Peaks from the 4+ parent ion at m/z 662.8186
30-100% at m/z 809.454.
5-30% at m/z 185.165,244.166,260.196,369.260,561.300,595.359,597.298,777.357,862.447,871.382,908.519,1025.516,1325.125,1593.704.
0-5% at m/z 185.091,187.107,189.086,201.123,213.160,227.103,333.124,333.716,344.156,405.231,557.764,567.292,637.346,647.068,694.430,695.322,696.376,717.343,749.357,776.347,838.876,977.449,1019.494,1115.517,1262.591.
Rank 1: LVRPEVDVM[Oxidation]C[Carbamidomethyl]TAFHDNE[Dehydrated]ETFLK 40%; or LVRPEVDVM[Oxidation]C[Carbamidomethyl]TAFHD[Dehydrated]NEETFLK 20%; or LVRPEVDVM[Oxidation]C[Carbamidomethyl]TAFHDNEET[Dehydrated]FLK 15%; or LVRPEVDVM[Oxidation]C[Carbamidomethyl]TAFHDNEE[Dehydrated]TFLK 10%
Too few site-determining ions to place the modification firmly.
Protein match: Albumin (ALB, P02768)
Measured neutral mass: 2647.245 Da
Ions assigned (first sequence): 809.454 b7; 595.359 b5; 1593.704 y13; 908.519 b8; 260.196 y2; 185.165 a2; 369.260 b3; 862.447 y7; 977.449 y8; 405.231 b7(2+); 694.430 b6; 717.343 y12(2+); 557.764 y9(2+); 227.103 internal PE; 213.160 b2; 333.124 internal C[Carbamidomethyl]TA; 637.346 y5

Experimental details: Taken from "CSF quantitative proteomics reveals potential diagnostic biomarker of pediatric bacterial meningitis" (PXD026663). The sample comes from Homo sapiens. CSF 50 ul, RapigestSF denaturation, DTT reduction, IAM alkylation, overnight trypsin digestion, desalting; nanoLC (EASY-nLC 1000) Q Exactive Plus, 120 min gradient, DDA HCD. The sample: material: cerebrospinal fluid. Protease: trypsin. Charge deconvolution was applied to those fragments whose charge was readable.